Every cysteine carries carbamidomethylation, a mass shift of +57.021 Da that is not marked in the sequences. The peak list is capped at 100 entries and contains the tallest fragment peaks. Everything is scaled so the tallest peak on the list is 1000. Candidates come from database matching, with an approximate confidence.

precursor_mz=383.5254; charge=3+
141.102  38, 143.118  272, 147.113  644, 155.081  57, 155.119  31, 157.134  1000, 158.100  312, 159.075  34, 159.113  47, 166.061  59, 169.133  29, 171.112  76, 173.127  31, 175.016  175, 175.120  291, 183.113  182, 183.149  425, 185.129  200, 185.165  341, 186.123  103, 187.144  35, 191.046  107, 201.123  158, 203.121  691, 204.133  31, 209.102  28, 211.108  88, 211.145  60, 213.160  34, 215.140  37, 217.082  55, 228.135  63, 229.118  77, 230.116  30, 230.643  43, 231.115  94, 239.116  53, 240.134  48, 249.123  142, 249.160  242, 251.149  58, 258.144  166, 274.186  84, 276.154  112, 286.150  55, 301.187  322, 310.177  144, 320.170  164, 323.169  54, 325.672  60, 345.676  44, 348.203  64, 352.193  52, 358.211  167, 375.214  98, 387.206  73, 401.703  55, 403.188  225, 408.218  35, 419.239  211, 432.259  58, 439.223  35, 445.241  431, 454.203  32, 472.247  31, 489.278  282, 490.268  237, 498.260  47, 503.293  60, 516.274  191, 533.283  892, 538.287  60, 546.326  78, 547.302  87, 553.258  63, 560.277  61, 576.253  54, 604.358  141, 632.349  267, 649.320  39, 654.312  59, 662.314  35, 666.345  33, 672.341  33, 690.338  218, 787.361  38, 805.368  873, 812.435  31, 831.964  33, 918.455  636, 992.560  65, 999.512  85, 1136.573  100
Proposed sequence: MVLDEEREK (99%)
Calculated monoisotopic mass: 1147.5543 Da; Mass error: +0.0 ppm; Intensity explained: 28%
Fragment annotation: 147.113 = y1, 203.121 = a2, 231.115 = b2, 258.144 = y2-H2O, 276.154 = y2, 345.676 = y5++, 403.188 = y6++, 432.259 = y3, 672.341 = y5-H2O, 690.338 = y5, 787.361 = y6-H2O, 805.368 = y6, 918.455 = y7, 999.512 = y8-H2O

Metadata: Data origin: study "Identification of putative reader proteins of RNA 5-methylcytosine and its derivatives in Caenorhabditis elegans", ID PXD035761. Organism of origin: Caenorhabditis elegans. Sample conditions: material: whole worm lysate, RNA bait pulldown; time: gravid adult; medium: NGM plates with E. coli HB101. Enzyme used for proteolysis: trypsin. Measured on Q Exactive. Charge deconvolution was applied to those fragments whose charge was readable.